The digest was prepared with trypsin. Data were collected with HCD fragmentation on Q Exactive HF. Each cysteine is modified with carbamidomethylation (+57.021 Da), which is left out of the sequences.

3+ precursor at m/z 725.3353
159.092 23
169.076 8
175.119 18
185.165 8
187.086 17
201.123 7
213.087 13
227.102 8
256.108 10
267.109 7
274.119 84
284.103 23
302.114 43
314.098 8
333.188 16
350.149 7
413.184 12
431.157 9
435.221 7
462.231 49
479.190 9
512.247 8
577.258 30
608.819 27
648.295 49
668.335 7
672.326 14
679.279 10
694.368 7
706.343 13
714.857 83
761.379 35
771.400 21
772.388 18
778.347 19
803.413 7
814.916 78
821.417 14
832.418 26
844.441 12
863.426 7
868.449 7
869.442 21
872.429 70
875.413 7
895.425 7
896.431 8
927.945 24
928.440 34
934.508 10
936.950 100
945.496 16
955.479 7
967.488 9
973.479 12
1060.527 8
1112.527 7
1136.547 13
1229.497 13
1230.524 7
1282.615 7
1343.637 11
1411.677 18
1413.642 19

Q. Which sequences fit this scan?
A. DWEDSLPDRDLALADEASR
Confidence: 0.90
Other candidates: none

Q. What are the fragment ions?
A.
159.092: W immonium
175.119: y(1)
201.123: int. SL
213.087: int. PD
274.119: a(2)
284.103: b(2)-H2O
302.114: b(2)
333.188: y(3)
431.157: b(3)
462.231: y(4)
577.258: y(5)
608.819: y(11)++
648.295: y(6)
668.335: int. PDRDLA
706.343: y(13)-NH3++
714.857: y(13)++
761.379: y(7)
771.400: y(14)++
814.916: y(15)++
832.418: y(8)
863.426: y(16)-H2O++
872.429: y(16)++
927.945: y(17)-H2O++
928.440: y(17)-NH3++
936.950: y(17)++
945.496: y(9)
1060.527: y(10)
1229.497: b(10)
1411.677: y(13)-NH3
1413.642: b(12)

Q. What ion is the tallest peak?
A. m/z 936.950 represents y(17)++, namely the last 17 residues (EDSLPDRDLALADEASR), charge 2+.

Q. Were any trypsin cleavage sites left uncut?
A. Missed sites: 1, after R9.